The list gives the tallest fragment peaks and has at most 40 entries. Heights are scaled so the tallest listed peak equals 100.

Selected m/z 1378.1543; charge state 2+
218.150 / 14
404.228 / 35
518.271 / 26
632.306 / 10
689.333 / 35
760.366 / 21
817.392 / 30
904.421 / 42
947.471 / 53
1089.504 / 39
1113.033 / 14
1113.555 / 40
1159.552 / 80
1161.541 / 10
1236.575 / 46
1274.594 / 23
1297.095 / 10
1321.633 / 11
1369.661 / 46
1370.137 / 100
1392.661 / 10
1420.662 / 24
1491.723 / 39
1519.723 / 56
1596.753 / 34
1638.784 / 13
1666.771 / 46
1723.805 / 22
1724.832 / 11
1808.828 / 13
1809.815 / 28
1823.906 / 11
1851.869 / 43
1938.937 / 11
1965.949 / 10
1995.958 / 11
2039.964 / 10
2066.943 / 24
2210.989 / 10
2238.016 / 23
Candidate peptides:
* GGPFGDLFRPDNFVFGQSGAGNNWAK	almost certain
PTMs: none
Calculated mass: 2754.2939 Da
Explained intensity: 71%
Bond coverage: 15 of 25
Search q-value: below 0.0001
Peak annotations: 218.150 is y2, 404.228 is y3, 518.271 is y4, 632.306 is y5, 689.333 is y6, 760.366 is y7, 817.392 is y8, 904.421 is y9, 947.471 is b9, 1089.504 is y11, 1113.033 is y20(2+), 1159.552 is b11, 1161.541 is y21-18(2+), 1236.575 is y12, 1392.661 is a13, 1420.662 is b13, 1491.723 is a14, 1519.723 is b14, 1596.753 is y15, 1666.771 is b15, 1723.805 is b16, 1808.828 is y17, 1851.869 is b17, 1938.937 is b18, 1995.958 is b19, 2066.943 is b20, 2238.016 is b22

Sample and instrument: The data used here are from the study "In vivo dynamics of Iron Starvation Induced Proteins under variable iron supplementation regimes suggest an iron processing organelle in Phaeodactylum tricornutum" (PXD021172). The sample comes from Phaeodactylum tricornutum. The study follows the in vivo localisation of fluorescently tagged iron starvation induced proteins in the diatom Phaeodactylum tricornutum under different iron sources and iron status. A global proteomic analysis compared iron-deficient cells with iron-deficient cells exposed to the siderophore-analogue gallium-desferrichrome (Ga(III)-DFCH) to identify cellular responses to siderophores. The sample: material: cells. The proteins were cleaved with trypsin. The instrument in this experiment was Q Exactive Plus.